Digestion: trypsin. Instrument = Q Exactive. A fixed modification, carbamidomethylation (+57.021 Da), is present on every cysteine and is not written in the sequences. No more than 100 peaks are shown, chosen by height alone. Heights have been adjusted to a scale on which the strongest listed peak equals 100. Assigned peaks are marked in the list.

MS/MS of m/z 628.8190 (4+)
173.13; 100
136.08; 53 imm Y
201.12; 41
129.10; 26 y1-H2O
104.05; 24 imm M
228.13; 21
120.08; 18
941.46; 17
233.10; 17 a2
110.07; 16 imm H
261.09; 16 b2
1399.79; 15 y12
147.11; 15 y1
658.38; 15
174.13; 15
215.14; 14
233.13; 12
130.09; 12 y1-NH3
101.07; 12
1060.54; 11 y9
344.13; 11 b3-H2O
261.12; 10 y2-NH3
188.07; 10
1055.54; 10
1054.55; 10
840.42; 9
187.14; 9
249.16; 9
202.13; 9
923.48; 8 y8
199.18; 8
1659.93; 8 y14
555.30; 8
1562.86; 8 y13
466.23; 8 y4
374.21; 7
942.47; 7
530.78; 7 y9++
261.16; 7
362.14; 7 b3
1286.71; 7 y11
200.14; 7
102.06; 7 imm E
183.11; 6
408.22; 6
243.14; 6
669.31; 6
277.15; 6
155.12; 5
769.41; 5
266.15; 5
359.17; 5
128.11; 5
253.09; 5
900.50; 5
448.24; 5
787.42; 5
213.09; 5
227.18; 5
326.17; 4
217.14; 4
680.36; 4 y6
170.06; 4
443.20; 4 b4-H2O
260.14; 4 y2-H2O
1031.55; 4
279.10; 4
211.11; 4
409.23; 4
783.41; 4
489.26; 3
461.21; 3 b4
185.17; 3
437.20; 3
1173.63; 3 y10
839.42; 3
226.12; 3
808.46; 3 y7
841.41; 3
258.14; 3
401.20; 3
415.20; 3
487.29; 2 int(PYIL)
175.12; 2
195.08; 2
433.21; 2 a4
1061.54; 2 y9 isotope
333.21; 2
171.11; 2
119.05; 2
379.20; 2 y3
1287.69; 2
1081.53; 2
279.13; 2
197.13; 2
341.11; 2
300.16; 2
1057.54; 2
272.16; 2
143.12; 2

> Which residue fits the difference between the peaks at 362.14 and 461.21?
Observed 99.07, residue mass 99.07, matched to valine (V).

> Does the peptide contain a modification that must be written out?
Negative.

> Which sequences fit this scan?
METVYDNPYILIHDKTISTMK [99%]

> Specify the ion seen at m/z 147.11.
The annotation at m/z 147.11 is y1, which stands for the last residue (K), charge 1+.

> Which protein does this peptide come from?
Chaperonin GroEL (groEL, A0AA87TFM2, Treponema medium), residues 210 to 230.